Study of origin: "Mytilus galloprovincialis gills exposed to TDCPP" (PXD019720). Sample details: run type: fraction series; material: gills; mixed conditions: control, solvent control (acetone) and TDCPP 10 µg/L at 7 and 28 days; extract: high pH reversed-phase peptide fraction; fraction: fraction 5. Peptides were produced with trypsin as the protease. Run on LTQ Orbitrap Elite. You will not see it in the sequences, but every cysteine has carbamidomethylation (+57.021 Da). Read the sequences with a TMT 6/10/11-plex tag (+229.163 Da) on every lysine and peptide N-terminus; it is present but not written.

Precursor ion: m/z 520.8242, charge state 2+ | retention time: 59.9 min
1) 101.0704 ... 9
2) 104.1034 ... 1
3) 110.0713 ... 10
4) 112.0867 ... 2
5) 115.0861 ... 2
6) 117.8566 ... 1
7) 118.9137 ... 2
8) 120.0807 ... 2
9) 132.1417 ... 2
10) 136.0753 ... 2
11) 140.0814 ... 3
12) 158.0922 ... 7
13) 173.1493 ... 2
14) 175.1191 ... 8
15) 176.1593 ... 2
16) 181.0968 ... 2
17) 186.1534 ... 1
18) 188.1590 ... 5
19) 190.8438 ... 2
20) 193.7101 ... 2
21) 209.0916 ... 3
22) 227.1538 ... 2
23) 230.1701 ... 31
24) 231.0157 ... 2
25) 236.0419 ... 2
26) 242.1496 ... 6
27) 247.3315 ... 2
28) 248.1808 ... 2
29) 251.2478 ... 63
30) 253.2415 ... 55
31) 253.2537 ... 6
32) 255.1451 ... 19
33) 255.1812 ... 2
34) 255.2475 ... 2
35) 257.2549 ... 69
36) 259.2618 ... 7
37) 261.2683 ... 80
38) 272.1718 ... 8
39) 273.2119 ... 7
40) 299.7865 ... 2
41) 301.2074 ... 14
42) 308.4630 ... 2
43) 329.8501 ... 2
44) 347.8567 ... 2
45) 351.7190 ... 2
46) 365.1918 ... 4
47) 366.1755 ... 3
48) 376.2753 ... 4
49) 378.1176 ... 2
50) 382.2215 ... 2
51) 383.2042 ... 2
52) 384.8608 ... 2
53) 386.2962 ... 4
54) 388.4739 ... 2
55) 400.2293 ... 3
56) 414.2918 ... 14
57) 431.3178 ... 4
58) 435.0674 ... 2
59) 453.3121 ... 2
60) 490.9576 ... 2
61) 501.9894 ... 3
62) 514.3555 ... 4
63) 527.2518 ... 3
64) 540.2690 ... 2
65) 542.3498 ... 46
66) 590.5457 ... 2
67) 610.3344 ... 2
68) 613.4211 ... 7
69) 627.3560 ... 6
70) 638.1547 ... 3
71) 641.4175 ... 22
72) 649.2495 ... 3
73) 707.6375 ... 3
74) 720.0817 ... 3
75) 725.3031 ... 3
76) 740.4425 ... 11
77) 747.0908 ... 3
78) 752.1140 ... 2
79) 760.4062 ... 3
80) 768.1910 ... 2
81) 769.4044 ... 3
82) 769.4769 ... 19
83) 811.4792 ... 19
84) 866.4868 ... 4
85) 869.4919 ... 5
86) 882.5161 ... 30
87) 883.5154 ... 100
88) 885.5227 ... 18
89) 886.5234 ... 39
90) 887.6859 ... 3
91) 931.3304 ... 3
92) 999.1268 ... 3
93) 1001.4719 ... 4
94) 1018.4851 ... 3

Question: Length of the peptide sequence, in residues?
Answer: The peptide is 7 residues long.

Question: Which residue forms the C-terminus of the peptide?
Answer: R = arginine.

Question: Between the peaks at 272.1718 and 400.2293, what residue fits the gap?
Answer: The gap comes to 128.0575. The residue that fits is glutamine (Q), residue mass 128.0586.

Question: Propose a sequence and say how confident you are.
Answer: ALQVQPR, probability 99%

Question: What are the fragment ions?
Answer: immonium Q = 101.0704, immonium R-NH3 = 112.0867, y1-NH3 = 158.0922, y1 = 175.1191, tag ion = 230.1701, y2-NH3 = 255.1451, y2 = 272.1718, a1 = 273.2119, b1 = 301.2074, y3-H2O = 382.2215, y3-NH3 = 383.2042, a2 = 386.2962, y3 = 400.2293, b2 = 414.2918, a3 = 514.3555, b3 = 542.3498, y5-NH3 = 610.3344, a4 = 613.4211, y5 = 627.3560, b4 = 641.4175, y6 = 740.4425, b5 = 769.4769

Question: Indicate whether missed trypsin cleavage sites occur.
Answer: Count: 0.

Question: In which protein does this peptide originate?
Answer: Engulfment and cell motility protein 1 (MGAL_10B041568, A0A8B6HTE6), residues 505 to 511.

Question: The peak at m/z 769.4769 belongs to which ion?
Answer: Peak at m/z 769.4769, assigned b5: the first 5 residues (ALQVQ), charge 1+.